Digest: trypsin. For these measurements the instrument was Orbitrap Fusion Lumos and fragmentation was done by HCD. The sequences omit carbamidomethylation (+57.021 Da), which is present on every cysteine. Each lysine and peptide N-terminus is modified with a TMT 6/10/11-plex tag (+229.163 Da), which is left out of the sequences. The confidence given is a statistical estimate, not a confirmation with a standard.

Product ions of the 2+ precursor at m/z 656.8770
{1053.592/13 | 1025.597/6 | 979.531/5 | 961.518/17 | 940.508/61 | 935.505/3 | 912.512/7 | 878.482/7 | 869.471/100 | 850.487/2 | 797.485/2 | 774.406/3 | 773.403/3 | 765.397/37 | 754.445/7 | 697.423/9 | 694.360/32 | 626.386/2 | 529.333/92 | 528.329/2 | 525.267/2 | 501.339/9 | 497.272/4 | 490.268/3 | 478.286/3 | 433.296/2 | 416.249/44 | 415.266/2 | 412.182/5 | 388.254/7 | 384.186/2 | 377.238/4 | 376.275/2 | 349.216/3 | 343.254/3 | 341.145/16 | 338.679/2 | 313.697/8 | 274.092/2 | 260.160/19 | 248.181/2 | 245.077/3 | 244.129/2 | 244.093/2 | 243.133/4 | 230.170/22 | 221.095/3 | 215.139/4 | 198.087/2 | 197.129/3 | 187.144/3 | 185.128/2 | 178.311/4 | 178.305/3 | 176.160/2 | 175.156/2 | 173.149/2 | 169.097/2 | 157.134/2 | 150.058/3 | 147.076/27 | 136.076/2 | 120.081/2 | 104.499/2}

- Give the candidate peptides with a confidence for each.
  WLPAGDALLQ (firm, 99%)

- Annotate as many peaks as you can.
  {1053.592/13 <b8> | 1025.597/6 <a8> | 979.531/5 <?> | 961.518/17 <?> | 940.508/61 <b7> | 935.505/3 <?> | 912.512/7 <a7> | 878.482/7 <?> | 869.471/100 <b6> | 850.487/2 <?> | 797.485/2 <?> | 774.406/3 <?> | 773.403/3 <?> | 765.397/37 <?> | 754.445/7 <b5> | 697.423/9 <b4> | 694.360/32 <?> | 626.386/2 <b3> | 529.333/92 <b2> | 528.329/2 <?> | 525.267/2 <internal PAGDAL> | 501.339/9 <a2> | 497.272/4 <?> | 490.268/3 <?> | 478.286/3 <?> | 433.296/2 <?> | 416.249/44 <b1> | 415.266/2 <?> | 412.182/5 <internal PAGDA> | 388.254/7 <a1> | 384.186/2 <?> | 377.238/4 <?> | 376.275/2 <?> | 349.216/3 <?> | 343.254/3 <?> | 341.145/16 <internal PAGD> | 338.679/2 <?> | 313.697/8 <?> | 274.092/2 <?> | 260.160/19 <y2> | 248.181/2 <?> | 245.077/3 <?> | 244.129/2 <?> | 244.093/2 <internal AGD> | 243.133/4 <y2-NH3> | 230.170/22 <cleaved tag> | 221.095/3 <?> | 215.139/4 <?> | 198.087/2 <?> | 197.129/3 <?> | 187.144/3 <?> | 185.128/2 <internal AL> | 178.311/4 <?> | 178.305/3 <?> | 176.160/2 <?> | 175.156/2 <?> | 173.149/2 <?> | 169.097/2 <internal PA> | 157.134/2 <internal AL-CO> | 150.058/3 <?> | 147.076/27 <y1> | 136.076/2 <?> | 120.081/2 <?> | 104.499/2 <?>}

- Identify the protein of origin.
  Elongation factor 2 (Eef2, P58252), residues 343 to 352.

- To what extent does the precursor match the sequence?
  Expected m/z 656.8768; deviation +0.4 ppm.